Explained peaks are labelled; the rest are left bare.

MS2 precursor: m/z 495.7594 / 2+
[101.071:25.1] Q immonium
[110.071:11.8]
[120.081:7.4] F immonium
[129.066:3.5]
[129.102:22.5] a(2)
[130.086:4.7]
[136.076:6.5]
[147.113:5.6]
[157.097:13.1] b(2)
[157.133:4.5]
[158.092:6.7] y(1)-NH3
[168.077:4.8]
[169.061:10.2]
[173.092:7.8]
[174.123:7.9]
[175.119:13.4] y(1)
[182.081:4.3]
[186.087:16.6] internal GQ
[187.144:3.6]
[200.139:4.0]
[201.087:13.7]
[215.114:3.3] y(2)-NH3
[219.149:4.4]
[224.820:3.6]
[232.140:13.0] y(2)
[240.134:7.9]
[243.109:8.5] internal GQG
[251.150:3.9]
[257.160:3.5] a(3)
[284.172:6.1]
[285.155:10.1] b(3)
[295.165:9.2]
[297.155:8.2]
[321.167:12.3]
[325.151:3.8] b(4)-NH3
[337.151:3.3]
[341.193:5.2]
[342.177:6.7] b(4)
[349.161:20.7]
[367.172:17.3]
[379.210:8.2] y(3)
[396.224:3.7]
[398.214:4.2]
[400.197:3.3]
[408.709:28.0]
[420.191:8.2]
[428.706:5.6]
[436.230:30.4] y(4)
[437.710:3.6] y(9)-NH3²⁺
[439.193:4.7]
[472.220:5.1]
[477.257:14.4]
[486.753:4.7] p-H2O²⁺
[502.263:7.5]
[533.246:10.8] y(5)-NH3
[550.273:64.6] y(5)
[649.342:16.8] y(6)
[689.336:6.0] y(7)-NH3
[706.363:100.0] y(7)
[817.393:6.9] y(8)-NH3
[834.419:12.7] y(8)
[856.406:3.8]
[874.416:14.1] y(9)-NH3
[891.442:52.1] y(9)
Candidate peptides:
1. VGQGVNGFGR 0.99
Mods: none | Chemical formula: C42H67N15O13 | Theoretical neutral mass: 989.5043 Da | Mass error: -0.0 ppm | Explained intensity: 63% | Bonds covered: 9 of 9 | Order not shown by the fragments: none

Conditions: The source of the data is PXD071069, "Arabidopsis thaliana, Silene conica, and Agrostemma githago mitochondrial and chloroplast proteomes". Recorded for this sample: organism: Arabidopsis thaliana; strain: Col-0; material: purified chloroplasts from rosette leaves; time: about 9 weeks after sowing; medium: potting mix, short day (10 h light); extract: PreOmics iST lysis, S-trap tryptic digest. Cleaved with trypsin. Instrument: Q Exactive HF; fragmentation: HCD.